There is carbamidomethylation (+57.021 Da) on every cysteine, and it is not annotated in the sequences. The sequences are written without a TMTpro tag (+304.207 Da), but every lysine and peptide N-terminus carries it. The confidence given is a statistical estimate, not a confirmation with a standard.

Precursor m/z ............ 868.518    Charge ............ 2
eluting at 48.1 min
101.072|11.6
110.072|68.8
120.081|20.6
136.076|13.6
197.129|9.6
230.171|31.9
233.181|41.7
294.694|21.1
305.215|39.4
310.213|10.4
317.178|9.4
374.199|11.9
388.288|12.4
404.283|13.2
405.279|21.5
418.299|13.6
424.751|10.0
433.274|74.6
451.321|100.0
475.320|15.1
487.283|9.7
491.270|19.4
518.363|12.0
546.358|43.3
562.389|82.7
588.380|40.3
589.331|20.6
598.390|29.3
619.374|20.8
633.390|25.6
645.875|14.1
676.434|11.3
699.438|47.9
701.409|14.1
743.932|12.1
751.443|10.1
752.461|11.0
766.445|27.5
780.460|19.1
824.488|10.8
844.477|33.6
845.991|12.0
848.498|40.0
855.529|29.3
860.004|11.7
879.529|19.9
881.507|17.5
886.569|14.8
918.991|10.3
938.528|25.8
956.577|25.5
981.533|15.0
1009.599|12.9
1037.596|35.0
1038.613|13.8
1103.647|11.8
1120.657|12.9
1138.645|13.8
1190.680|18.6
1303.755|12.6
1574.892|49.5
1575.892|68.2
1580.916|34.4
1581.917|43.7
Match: QLSFTGVTFK, probability 99%
Modifications: only the fixed ones; Molecular formula: C69[13C]14H132N14[15N]4O21; Theoretical neutral mass: 1735.0166 Da; Matched intensity: 42%; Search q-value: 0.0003; Protein match: Protein strawberry notch homolog 1 (SBNO1, A3KN83); Protein positions: 535-544; Precursor neutral mass: 1735.021 Da
Annotation:
101.072|11.6 <immonium Q>
110.072|68.8 <none>
120.081|20.6 <immonium F>
136.076|13.6 <none>
197.129|9.6 <none>
230.171|31.9 <none>
233.181|41.7 <none>
294.694|21.1 <none>
305.215|39.4 <whole tag>
310.213|10.4 <none>
317.178|9.4 <none>
374.199|11.9 <none>
388.288|12.4 <none>
404.283|13.2 <none>
405.279|21.5 <a1>
418.299|13.6 <none>
424.751|10.0 <none>
433.274|74.6 <b1>
451.321|100.0 <y1>
475.320|15.1 <none>
487.283|9.7 <none>
491.270|19.4 <none>
518.363|12.0 <a2>
546.358|43.3 <b2>
562.389|82.7 <none>
588.380|40.3 <none>
589.331|20.6 <none>
598.390|29.3 <y2>
619.374|20.8 <none>
633.390|25.6 <b3>
645.875|14.1 <none>
676.434|11.3 <none>
699.438|47.9 <y3>
701.409|14.1 <none>
743.932|12.1 <none>
751.443|10.1 <none>
752.461|11.0 <a4>
766.445|27.5 <none>
780.460|19.1 <b4>
824.488|10.8 <none>
844.477|33.6 <none>
845.991|12.0 <none>
848.498|40.0 <none>
855.529|29.3 <y5>
860.004|11.7 <precursor-NH3++>
879.529|19.9 <none>
881.507|17.5 <b5>
886.569|14.8 <none>
918.991|10.3 <none>
938.528|25.8 <b6>
956.577|25.5 <y6>
981.533|15.0 <none>
1009.599|12.9 <a7>
1037.596|35.0 <b7>
1038.613|13.8 <none>
1103.647|11.8 <y7>
1120.657|12.9 <none>
1138.645|13.8 <b8>
1190.680|18.6 <y8>
1303.755|12.6 <y9>
1574.892|49.5 <none>
1575.892|68.2 <none>
1580.916|34.4 <none>
1581.917|43.7 <none>

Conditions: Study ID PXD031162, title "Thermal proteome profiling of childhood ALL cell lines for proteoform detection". The sample derives from Homo sapiens. Sample details: material: cells; health: childhood B cell precursor acute lymphoblastic leukemia; extract: soluble protein after heat treatment; fraction: 57. Digestion of the proteins employed trypsin. Mass spectrometer Q Exactive HF, fragmentation HCD.